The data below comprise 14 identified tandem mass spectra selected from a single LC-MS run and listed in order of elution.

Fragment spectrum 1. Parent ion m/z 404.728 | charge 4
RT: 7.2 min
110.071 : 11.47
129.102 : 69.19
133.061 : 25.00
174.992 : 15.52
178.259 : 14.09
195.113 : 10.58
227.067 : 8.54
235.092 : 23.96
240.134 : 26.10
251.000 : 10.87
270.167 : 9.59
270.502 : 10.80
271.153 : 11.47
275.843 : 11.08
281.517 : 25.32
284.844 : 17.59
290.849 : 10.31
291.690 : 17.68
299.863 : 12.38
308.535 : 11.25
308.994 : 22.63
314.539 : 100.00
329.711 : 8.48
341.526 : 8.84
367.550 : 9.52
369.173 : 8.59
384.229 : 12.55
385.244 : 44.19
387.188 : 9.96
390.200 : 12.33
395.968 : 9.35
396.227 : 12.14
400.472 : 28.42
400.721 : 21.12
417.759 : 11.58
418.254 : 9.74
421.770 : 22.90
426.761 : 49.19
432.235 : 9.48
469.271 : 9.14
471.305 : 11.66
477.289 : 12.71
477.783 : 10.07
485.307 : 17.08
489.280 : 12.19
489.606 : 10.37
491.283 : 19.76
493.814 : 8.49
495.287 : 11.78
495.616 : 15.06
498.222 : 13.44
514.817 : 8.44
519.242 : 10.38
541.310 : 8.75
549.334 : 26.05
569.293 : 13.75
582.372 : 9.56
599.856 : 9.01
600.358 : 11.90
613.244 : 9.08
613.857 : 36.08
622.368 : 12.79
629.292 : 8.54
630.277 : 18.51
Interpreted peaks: y(1) +N = 133.061; y(3) +KE = 390.200; y(4) +E = 519.242; b(7)++ = 385.244; b(8)+++ +T = 290.849; b(9)++ +V = 485.307; b(10)++ +Q = 549.334; b(11)++ +E = 613.857; b(13)+++ +KE = 495.287; y(5)-H2O = 629.292; y(5)-NH3 = 630.277; b(8)-H2O++ = 426.761; parent-NH3++++ = 400.472; internal EKE = 387.188; parent-NH3++++ isotope = 400.721; b(13)+++ isotope = 495.616
ID: GRLRGTKTVQEKEN
Estimated probability: 90%
Molecular formula: C66H118N24O23 | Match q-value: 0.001

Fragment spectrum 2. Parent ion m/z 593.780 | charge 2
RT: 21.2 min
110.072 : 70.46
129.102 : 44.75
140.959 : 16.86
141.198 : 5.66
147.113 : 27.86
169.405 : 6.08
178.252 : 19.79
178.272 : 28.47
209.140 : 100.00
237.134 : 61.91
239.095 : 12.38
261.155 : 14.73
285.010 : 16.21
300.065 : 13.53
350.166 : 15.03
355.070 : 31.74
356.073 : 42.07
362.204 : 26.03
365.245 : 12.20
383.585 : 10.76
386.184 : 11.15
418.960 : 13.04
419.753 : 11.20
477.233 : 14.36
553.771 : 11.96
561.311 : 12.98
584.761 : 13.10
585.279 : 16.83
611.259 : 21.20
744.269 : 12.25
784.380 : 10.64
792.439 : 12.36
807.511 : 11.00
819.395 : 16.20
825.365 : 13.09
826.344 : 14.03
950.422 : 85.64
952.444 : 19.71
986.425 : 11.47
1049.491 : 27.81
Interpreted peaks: y(1) +K = 147.113; y(2) +N = 261.155; y(3) +T = 362.204; y(4) +D = 477.233; y(7) +NEV = 819.395; y(8) +M = 950.422; y(9) +V = 1049.491; b(2) +HV = 237.134; b(5) +MNE = 611.259; b(7) +VD = 825.365; y(1)-H2O = 129.102; b(3)-H2O = 350.166; a(2) = 209.140; imm. H = 110.072
ID: HVMNEVDTNK
Estimated probability: 99%
Molecular formula: C48H79N15O18S | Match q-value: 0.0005

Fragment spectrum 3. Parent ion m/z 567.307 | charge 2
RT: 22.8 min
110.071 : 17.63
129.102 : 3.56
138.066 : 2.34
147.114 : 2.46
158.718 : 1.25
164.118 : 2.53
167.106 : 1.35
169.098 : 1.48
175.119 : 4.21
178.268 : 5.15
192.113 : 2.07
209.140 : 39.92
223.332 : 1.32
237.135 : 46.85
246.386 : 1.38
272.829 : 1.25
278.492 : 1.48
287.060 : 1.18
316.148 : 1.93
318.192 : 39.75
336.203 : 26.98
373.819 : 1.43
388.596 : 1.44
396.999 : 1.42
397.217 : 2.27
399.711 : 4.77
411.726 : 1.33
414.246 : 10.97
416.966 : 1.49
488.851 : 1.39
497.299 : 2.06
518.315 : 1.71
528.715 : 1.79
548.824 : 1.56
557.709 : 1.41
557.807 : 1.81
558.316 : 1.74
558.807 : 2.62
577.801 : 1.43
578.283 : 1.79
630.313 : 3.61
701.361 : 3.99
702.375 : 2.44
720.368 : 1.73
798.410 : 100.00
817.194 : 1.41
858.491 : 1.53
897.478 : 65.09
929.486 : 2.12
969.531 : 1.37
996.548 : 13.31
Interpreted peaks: y(1) +R = 175.119; y(4) +PAA = 414.246; y(7) +ASE = 701.361; y(8) +P = 798.410; y(8)++ = 399.711; y(9) +V = 897.478; y(10) +V = 996.548; b(2) +HV = 237.135; b(3) +V = 336.203; b(7) = 720.368; y(4)-NH3 = 397.217; b(3)-H2O = 318.192; a(2) = 209.140; internal PA = 169.098; imm. H = 110.071
ID: HVVPASEPAAR
Estimated probability: 99%
Molecular formula: C49H80N16O15 | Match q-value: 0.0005

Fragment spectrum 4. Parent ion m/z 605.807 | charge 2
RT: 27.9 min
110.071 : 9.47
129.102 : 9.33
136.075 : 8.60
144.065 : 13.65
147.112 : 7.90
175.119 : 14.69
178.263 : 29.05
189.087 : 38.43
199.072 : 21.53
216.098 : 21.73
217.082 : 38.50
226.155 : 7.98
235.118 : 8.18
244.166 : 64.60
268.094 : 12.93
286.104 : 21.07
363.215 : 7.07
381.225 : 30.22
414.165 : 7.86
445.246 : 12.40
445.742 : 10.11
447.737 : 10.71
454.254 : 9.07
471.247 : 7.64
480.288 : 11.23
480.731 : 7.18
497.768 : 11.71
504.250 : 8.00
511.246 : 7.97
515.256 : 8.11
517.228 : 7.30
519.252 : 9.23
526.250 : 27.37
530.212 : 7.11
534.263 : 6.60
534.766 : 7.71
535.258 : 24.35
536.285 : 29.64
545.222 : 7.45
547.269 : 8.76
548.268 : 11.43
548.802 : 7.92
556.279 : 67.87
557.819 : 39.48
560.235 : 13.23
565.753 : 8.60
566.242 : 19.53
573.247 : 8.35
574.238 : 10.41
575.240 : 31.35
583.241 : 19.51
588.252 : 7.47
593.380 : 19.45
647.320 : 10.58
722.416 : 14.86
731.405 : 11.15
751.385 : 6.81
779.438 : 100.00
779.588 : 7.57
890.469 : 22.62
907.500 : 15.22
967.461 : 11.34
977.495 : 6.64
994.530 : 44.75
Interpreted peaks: y(1) +K = 147.112; y(2) +P = 244.166; y(3) +H = 381.225; y(4) +V = 480.288; y(5) +L = 593.380; y(6) +E = 722.416; y(7) +G = 779.438; y(8) +Q = 907.500; y(8)++ = 454.254; y(9) +S = 994.530; y(9)++ = 497.768; b(2) +DT = 217.082; b(9) = 967.461; y(1)-H2O = 129.102; y(2)-H2O = 226.155; y(3)-H2O = 363.215; y(8)-NH3 = 890.469; y(8)-H2O++ = 445.246; y(8)-NH3++ = 445.742; y(9)-NH3 = 977.495; b(2)-H2O = 199.072; b(3)-H2O = 286.104; b(4)-H2O = 414.165; a(2) = 189.087; internal SQ = 216.098; internal HP = 235.118; imm. H = 110.071
ID: DTSQGELVHPK
Estimated probability: 99%
Molecular formula: C51H83N15O19 | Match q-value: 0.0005

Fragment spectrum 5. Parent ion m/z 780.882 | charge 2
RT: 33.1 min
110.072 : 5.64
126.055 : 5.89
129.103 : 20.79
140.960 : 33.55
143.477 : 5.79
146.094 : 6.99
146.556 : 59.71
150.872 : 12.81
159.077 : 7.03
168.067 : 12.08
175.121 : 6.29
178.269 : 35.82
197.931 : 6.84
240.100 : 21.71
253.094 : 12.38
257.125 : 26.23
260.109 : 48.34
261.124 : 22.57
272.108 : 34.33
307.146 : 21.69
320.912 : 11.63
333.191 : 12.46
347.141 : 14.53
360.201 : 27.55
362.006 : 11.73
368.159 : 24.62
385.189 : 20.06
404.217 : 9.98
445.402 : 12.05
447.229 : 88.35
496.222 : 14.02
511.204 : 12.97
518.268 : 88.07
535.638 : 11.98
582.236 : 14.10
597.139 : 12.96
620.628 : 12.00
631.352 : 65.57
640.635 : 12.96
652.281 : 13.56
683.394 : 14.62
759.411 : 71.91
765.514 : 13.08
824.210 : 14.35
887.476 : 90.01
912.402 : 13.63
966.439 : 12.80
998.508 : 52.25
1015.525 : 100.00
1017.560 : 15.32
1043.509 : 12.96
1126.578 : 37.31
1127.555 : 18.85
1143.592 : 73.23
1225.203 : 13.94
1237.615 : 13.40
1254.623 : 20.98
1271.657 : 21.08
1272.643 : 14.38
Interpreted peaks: y(3) +ARN = 360.201; y(4) +S = 447.229; y(5) +A = 518.268; y(6) +L = 631.352; y(7) +Q = 759.411; y(8) +Q = 887.476; y(9) +Q = 1015.525; y(10) +Q = 1143.592; y(11) +Q = 1271.657; b(2) +AS = 159.077; b(9) = 1043.509; y(9)-NH3 = 998.508; y(10)-NH3 = 1126.578; y(11)-NH3 = 1254.623; b(3)-H2O = 272.108; b(8)-H2O = 912.402; internal QQ = 257.125; internal MQ = 260.109; internal SMQ = 347.141
ID: ASMQQQQQLASARN
Estimated probability: 99%
Molecular formula: C61H105N23O23S | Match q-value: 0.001

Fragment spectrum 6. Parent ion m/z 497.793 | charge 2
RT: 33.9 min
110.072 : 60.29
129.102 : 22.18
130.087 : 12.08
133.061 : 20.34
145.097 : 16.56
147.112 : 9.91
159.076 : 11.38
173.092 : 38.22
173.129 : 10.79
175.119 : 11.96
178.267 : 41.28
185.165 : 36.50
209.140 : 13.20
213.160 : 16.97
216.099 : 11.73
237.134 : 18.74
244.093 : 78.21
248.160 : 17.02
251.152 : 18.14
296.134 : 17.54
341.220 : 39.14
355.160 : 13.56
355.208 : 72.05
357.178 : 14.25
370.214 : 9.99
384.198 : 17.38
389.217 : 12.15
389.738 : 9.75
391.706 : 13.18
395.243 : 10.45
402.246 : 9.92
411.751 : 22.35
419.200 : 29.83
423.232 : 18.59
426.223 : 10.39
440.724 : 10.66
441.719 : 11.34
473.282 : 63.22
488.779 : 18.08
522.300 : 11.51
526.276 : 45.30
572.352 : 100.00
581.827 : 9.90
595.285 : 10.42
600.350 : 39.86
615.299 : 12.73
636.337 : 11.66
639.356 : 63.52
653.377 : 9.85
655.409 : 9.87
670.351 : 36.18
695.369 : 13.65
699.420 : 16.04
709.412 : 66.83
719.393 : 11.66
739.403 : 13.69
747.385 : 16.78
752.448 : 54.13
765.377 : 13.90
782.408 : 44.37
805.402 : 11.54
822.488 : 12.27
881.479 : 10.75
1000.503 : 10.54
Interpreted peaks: y(1) +R = 175.119; y(3) +VQ = 402.246; y(4) +A = 473.282; y(5) +V = 572.352; y(6) +H = 709.412; y(6)++ = 355.208; y(7) +L = 822.488; y(7)++ = 411.751; b(2) +TA = 173.092; b(4) +LH = 423.232; b(5) +V = 522.300; a(2) = 145.097; a(4) = 395.243; imm. H = 110.072
ID: TALHVAVQR
Estimated probability: 99%
Molecular formula: C43H75N15O12 | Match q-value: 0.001

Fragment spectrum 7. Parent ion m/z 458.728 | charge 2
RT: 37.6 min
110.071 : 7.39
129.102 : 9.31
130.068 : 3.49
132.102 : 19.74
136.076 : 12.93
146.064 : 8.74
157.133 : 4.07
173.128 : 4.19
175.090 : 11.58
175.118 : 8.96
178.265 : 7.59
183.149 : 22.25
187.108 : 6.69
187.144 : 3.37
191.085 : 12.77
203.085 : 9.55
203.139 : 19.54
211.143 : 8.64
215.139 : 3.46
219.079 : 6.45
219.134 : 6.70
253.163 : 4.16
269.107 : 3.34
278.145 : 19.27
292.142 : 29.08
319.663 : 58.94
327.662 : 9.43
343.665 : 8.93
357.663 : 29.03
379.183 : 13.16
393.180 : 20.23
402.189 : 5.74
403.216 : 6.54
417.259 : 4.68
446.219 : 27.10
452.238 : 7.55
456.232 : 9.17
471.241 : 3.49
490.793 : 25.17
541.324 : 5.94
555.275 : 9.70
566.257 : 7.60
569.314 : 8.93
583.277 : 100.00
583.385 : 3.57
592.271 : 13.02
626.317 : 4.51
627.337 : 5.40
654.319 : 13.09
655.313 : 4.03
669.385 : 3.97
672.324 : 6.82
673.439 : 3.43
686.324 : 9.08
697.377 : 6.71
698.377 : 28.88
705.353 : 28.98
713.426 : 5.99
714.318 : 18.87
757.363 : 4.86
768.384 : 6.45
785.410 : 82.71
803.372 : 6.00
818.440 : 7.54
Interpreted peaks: y(1) +L = 132.102; y(2) +A = 203.139; y(4) +HM = 471.241; y(5) +R = 627.337; y(6) +A = 698.377; y(7) +S = 785.410; b(2) +MS = 219.079; b(4) +AR = 446.219; b(5) +H = 583.277; b(5)++ = 292.142; b(6) +M = 714.318; b(6)++ = 357.663; b(7)++ +A = 393.180; y(7)-NH3 = 768.384; a(2) = 191.085; a(6) = 686.324; internal MA-CO = 175.090; internal MA = 203.085; internal HM = 269.107; internal SARH = 452.238; imm. H = 110.071
ID: MSARHMAL
Estimated probability: 99%
Molecular formula: C37H65N13O10S2 | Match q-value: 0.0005

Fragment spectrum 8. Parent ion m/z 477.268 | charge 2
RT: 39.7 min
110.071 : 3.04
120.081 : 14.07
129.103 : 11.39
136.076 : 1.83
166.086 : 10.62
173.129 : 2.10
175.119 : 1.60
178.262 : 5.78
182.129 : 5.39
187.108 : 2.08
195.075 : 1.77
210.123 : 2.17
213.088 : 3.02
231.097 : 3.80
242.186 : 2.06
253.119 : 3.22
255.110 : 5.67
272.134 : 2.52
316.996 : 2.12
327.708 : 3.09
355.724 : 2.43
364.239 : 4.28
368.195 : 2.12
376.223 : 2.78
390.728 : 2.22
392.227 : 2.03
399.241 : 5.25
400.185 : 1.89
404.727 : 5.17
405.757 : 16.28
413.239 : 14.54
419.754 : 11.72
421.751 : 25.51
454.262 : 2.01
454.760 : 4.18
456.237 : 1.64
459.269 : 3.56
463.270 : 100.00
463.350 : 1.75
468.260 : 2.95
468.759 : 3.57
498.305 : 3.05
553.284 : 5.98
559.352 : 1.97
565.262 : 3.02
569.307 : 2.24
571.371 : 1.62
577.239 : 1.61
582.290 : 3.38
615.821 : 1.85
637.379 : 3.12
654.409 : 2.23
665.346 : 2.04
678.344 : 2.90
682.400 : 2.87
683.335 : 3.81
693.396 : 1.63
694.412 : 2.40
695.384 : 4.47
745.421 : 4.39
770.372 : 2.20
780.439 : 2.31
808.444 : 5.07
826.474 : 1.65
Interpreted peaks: y(1) +R = 175.119; y(4) +SHG = 456.237; y(5) +L = 569.307; y(6) +I = 682.400; b(2) +RD = 272.134; b(4) +IL = 498.305; b(2)-NH3 = 255.110; b(3)-NH3 = 368.195; parent-H2O++ = 468.260; parent-NH3++ = 468.759; imm. H = 110.071
ID: RDILSHGR
Estimated probability: 90%
Molecular formula: C39H68N16O12 | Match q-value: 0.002

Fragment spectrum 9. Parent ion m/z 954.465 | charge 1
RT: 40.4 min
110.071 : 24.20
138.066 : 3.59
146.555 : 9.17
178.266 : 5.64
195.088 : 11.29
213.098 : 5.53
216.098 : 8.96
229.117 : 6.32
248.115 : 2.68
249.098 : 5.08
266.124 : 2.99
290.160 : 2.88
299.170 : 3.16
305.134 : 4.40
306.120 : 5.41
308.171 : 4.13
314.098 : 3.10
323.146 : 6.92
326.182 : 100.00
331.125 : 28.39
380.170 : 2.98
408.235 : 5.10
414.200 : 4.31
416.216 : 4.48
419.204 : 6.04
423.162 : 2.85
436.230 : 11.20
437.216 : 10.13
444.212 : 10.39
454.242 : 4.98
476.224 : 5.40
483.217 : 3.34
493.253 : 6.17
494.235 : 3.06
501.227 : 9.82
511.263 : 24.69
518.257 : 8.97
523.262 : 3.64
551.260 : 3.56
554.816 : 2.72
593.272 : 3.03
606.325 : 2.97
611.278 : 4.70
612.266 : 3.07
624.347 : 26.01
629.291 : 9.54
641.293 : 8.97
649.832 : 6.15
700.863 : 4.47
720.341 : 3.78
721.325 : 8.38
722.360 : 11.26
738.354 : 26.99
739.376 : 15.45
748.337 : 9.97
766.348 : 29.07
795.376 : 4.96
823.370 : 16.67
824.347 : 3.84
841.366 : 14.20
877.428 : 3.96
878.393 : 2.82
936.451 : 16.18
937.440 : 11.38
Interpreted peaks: y(3) +HGL = 326.182; y(4) +Q = 454.242; y(5) +G = 511.263; y(6) +L = 624.347; y(7) +D = 739.376; b(2) +SQ = 216.098; b(3) +D = 331.125; b(4) +L = 444.212; b(5) +G = 501.227; b(6) +Q = 629.291; b(7) +H = 766.348; b(8) +G = 823.370; y(3)-H2O = 308.171; y(4)-H2O = 436.230; y(4)-NH3 = 437.216; y(5)-NH3 = 494.235; b(5)-H2O = 483.217; b(6)-H2O = 611.278; b(6)-NH3 = 612.266; b(7)-H2O = 748.337; a(4) = 416.216; a(7) = 738.354; a(8) = 795.376; parent-H2O = 936.451; parent-NH3 = 937.440; internal HG = 195.088; internal DL = 229.117; internal QH = 266.124; internal LGQ = 299.170; internal GQH = 323.146; internal GQHG = 380.170; internal QDLG = 414.200; imm. H = 110.071
ID: SQDLGQHGL
Estimated probability: 99%
Molecular formula: C39H63N13O15 | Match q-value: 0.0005

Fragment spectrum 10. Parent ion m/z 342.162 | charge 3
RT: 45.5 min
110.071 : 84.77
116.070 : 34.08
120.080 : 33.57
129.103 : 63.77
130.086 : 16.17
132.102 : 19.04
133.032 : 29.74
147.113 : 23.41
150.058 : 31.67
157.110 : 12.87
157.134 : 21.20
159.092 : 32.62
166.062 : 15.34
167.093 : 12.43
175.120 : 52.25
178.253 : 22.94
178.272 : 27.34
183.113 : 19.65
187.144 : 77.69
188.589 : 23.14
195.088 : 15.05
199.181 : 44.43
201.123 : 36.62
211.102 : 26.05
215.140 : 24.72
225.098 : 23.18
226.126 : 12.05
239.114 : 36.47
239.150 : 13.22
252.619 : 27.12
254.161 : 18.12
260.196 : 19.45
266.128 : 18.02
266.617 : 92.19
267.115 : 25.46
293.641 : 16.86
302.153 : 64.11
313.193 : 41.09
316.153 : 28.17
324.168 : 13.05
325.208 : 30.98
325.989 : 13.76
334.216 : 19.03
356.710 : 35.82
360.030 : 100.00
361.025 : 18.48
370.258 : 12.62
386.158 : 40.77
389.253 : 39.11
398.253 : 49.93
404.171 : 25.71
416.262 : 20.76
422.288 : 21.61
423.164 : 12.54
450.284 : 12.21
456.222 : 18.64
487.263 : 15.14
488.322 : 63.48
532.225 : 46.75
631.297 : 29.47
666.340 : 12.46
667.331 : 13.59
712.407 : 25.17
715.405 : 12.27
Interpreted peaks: y(1) +M = 150.058; b(3) +HEH = 404.171; b(4) +Q = 532.225; b(4)++ = 266.617; b(5) +V = 631.297; b(5)++ = 316.153; b(3)-H2O = 386.158; a(2) = 239.114; imm. H = 110.071
ID: HEHQVMLM
Estimated probability: 95%
Molecular formula: C43H69N13O12S2 | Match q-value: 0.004

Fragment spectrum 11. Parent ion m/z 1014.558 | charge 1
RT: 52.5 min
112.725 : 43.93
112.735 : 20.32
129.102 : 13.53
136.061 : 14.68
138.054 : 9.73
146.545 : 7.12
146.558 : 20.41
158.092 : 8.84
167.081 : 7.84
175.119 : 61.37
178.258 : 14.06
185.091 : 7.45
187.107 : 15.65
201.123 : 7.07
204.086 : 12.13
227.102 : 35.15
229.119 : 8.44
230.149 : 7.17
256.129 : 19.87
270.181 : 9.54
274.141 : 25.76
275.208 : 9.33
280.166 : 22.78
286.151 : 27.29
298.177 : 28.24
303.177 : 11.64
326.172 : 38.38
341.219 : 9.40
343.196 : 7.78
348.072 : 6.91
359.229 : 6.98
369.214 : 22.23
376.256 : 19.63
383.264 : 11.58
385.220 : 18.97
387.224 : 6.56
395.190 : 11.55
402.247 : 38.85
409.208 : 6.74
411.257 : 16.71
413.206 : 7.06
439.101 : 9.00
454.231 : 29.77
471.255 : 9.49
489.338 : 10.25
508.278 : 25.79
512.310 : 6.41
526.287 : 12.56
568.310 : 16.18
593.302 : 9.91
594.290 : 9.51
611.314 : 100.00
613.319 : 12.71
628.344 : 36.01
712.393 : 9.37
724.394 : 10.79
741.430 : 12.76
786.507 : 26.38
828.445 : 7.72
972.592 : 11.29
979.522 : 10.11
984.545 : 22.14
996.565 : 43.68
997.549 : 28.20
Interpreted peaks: y(1) +R = 175.119; y(2) +Q = 303.177; y(3) +V = 402.247; y(5) +PE = 628.344; y(6) +L = 741.430; b(2) +SV = 187.107; b(3) +S = 274.141; b(4) +L = 387.224; b(6) +PE = 613.319; b(7) +V = 712.393; y(5)-NH3 = 611.314; y(6)-NH3 = 724.394; b(4)-H2O = 369.214; a(4) = 359.229; parent-H2O = 996.565; internal SLP-H2O = 280.166; internal SLP = 298.177; internal PEV = 326.172; internal PEVQ = 454.231
ID: SVSLPEVQR
Estimated probability: 99%
Molecular formula: C43H75N13O15 | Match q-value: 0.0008

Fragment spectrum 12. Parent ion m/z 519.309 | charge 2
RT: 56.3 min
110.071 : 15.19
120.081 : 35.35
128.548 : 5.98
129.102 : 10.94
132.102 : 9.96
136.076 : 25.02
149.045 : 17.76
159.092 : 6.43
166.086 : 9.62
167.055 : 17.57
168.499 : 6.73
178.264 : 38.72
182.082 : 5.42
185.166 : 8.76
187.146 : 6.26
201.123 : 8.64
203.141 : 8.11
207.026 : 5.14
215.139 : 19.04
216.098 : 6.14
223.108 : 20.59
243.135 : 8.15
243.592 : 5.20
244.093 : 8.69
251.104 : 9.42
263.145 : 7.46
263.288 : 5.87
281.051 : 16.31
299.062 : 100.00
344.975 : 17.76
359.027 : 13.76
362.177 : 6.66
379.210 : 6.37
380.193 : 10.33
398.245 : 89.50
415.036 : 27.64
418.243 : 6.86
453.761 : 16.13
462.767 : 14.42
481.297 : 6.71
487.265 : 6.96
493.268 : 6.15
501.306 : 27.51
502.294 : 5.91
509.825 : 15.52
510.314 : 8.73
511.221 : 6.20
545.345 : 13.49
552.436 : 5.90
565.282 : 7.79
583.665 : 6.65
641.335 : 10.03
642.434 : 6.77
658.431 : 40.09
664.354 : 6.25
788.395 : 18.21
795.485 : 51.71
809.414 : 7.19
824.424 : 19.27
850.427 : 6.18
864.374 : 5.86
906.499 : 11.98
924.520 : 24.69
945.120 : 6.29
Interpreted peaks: y(1) +L = 132.102; y(2) +A = 203.141; y(5) +RVS = 545.345; y(6) +L = 658.431; y(7) +H = 795.485; y(7)++ = 398.245; y(8) +E = 924.520; y(8)++ = 462.767; b(2) +LE = 243.135; b(3) +H = 380.193; b(4) +L = 493.268; b(7)++ +RVS = 418.243; b(8) +A = 906.499; b(8)++ = 453.761; b(3)-H2O = 362.177; a(2) = 215.139; imm. H = 110.071
ID: LEHLRVSAL
Estimated probability: 99%
Molecular formula: C46H80N14O13 | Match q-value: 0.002

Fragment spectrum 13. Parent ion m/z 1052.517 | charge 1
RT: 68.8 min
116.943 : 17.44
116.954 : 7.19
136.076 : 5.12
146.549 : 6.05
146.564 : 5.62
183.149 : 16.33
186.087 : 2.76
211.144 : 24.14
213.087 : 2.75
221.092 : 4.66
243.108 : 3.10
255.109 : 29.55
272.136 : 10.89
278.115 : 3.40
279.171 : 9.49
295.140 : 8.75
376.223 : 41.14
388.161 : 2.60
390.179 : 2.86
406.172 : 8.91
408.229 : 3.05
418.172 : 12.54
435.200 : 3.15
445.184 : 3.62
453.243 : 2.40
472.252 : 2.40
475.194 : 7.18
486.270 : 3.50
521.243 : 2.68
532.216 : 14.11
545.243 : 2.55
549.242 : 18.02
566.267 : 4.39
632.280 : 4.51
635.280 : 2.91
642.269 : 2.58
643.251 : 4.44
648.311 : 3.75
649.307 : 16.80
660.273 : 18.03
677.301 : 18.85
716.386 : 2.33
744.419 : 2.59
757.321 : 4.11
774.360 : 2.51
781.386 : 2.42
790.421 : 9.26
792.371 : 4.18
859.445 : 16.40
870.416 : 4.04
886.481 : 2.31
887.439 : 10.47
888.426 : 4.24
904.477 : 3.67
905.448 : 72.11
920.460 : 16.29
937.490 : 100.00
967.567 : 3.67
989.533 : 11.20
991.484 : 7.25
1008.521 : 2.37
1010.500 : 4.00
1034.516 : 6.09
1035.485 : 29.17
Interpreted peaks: y(2) +LF = 279.171; y(3) +P = 376.223; y(7) = 781.386; y(8) +R = 937.490; b(2) +DR = 272.136; b(3) +Y = 435.200; b(5) +GG = 549.242; b(6) +Q = 677.301; b(7) +P = 774.360; b(8) +L = 887.439; y(4)-H2O = 486.270; y(8)-NH3 = 920.460; b(4)-NH3 = 475.194; b(5)-NH3 = 532.216; b(6)-NH3 = 660.273; b(7)-NH3 = 757.321; b(8)-NH3 = 870.416; a(6) = 649.307; a(8) = 859.445; parent-H2O = 1034.516; parent-NH3 = 1035.485; internal PL-CO = 183.149; internal GQ = 186.087; internal PL = 211.144; internal YG = 221.092; internal GGQ = 243.108; internal YGG = 278.115; internal YGGQ = 406.172; imm. Y = 136.076
ID: DRYGGQPLF
Estimated probability: 99%
Molecular formula: C48H69N13O14 | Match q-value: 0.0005

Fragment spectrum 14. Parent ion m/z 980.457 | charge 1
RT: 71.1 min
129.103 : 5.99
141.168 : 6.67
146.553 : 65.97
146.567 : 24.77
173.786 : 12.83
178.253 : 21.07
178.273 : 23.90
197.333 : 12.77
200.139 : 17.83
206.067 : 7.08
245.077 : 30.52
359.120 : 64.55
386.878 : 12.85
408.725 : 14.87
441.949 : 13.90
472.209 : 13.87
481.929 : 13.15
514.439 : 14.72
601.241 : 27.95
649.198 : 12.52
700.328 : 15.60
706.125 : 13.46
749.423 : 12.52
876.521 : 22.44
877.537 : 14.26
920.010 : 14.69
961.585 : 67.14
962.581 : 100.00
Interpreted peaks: b(2) +DE = 245.077; b(3) +N = 359.120; b(4) +I = 472.209; b(5) +E = 601.241; b(6) +V = 700.328
ID: DENIEVVY
Estimated probability: 98%
Molecular formula: C43H65N9O17 | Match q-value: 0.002

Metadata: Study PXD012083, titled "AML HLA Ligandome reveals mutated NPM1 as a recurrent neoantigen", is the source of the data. Species: Homo sapiens. The sample: clinical group: acute myeloid leukemia; extract: HLA-bound peptides (immunoprecipitation). No protease was added before measurement. Fragmentation was carried out by HCD.